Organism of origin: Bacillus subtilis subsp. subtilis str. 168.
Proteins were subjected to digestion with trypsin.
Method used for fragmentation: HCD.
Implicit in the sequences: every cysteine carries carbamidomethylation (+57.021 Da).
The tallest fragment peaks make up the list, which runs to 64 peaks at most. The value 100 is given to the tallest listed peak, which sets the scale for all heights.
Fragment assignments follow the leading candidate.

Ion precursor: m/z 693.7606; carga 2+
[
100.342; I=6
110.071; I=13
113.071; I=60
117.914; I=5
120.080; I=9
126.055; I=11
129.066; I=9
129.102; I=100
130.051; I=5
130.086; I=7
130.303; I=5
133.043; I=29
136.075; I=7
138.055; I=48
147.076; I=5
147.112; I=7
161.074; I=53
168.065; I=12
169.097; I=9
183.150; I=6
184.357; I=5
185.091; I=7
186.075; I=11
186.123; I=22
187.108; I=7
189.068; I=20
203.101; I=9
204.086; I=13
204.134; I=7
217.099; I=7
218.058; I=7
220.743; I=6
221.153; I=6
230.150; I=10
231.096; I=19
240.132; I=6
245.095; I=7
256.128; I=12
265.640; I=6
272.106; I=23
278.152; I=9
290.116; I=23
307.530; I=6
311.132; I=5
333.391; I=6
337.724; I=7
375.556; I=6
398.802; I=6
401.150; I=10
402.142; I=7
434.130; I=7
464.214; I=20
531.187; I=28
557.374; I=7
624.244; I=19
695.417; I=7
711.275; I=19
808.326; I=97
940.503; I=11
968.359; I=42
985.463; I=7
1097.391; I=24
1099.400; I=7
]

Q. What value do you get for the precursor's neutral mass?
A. 1385.507 Da [(m/z − 1.00728) × 2].

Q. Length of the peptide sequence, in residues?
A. Peptide length = 12 residues.

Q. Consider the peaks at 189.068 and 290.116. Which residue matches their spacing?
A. It works out to 101.048, which fits threonine (T) (residue mass 101.048).

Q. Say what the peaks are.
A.
m/z 147.112: y(1) +K
m/z 278.152: y(2) +M
m/z 464.214: y(4) +GE
m/z 624.244: y(5) +C
m/z 711.275: y(6) +S
m/z 808.326: y(7) +P
m/z 968.359: y(8) +C
m/z 1097.391: y(9) +E
m/z 189.068: b(2) +GM
m/z 290.116: b(3) +T
m/z 129.102: y(1)-H2O
m/z 130.086: y(1)-NH3
m/z 272.106: b(3)-H2O
m/z 401.150: b(4)-H2O
m/z 161.074: a(2)
m/z 402.142: internal PSCG
m/z 434.130: internal SCGE
m/z 531.187: internal PSCGE
m/z 133.043: immonium C(cam)

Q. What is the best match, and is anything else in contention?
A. {"GMTECPSCGEMK": "very high"}